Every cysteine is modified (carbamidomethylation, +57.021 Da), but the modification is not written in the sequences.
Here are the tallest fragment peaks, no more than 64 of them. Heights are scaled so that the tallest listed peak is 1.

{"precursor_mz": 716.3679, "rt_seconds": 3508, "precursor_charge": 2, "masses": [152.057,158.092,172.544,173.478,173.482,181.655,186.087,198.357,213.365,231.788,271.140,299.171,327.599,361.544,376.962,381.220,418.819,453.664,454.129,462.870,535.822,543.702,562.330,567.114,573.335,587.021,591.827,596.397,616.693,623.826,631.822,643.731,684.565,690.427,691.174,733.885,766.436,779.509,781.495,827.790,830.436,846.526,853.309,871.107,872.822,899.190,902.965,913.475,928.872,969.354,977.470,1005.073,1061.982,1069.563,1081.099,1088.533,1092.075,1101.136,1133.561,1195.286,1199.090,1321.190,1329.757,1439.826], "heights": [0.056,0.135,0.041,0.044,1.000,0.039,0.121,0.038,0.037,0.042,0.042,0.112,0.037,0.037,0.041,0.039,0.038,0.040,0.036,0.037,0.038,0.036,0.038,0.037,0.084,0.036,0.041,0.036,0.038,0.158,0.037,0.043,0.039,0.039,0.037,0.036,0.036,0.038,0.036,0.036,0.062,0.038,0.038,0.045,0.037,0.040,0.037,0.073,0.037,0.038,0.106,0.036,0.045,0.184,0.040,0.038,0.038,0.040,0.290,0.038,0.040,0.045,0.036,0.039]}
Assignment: NAIGVM(ox)QEGLVER - 90%
Molecular formula: C59H102N18O21S; Error: +1.7 ppm; Intensity explained: 31%; Taxon: Chlamydomonas reinhardtii; Order not shown by the fragments: N1-A2, G4-V5, Q7-E8, G9-R13
Peak identities: 573.335 -> y5, 830.436 -> y7, 977.470 -> y8, 1133.561 -> y10, 623.826 -> y11++, 186.087 -> b2, 299.171 -> b3, 913.475 -> y8-CH4SO, 1069.563 -> y10-CH4SO, 591.827 -> y11-CH4SO++, 158.092 -> a2

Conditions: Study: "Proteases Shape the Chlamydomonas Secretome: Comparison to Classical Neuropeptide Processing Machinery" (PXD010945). The biological source of the sample is Chlamydomonas reinhardtii. Sample conditions: material: soluble secretome of mating gametes; extract: SDS-PAGE gel slice, tryptic digest. Enzyme used for proteolysis: trypsin. Spectra were recorded on Orbitrap Fusion using HCD fragmentation.